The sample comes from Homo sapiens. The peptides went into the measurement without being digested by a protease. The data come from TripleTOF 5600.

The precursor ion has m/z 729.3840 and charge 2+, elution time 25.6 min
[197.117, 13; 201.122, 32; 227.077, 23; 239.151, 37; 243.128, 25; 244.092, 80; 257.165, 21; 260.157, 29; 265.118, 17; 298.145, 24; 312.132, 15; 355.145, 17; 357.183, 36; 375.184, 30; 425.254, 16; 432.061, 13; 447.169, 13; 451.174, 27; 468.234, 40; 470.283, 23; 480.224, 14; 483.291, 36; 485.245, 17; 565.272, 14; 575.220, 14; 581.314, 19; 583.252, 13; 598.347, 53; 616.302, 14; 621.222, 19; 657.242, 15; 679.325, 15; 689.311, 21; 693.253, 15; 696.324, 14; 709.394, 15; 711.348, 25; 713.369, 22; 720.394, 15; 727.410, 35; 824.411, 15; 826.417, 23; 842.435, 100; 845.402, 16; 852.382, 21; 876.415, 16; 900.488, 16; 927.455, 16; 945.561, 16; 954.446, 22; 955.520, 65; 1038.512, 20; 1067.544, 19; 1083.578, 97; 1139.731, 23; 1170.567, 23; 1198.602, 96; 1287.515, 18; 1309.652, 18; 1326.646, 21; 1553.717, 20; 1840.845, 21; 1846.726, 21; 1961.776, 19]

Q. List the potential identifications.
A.
1. KIDQIEDLQDQL, 99%

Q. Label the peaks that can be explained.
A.
| m/z | ion |
|---|---|
| 243.128 | y_2-NH3 |
| 244.092 | int DQ |
| 260.157 | y_2 |
| 357.183 | y_3-H2O |
| 375.184 | y_3 |
| 468.234 | b_4-NH3 |
| 485.245 | y_4-H2O |
| 581.314 | b_5-NH3 |
| 598.347 | b_5 |
| 709.394 | b_6-H2O |
| 713.369 | y_6-H2O |
| 720.394 | p-H2O 2+ |
| 727.410 | b_6 |
| 824.411 | b_7-H2O |
| 842.435 | b_7 |
| 955.520 | b_8 |
| 1083.578 | b_9 |
| 1198.602 | b_10 |
| 1309.652 | b_11-NH3 |
| 1326.646 | b_11 |

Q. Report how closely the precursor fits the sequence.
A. Calculation gives m/z 729.3777, hence an error of +8.6 ppm.

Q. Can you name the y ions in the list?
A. y2 and y3.

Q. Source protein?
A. Charged multivesicular body protein 5 (CHMP5, Q9NZZ3), residues 124 to 135.

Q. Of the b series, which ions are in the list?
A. b5, b6, b7, b8, b9, b10 and b11.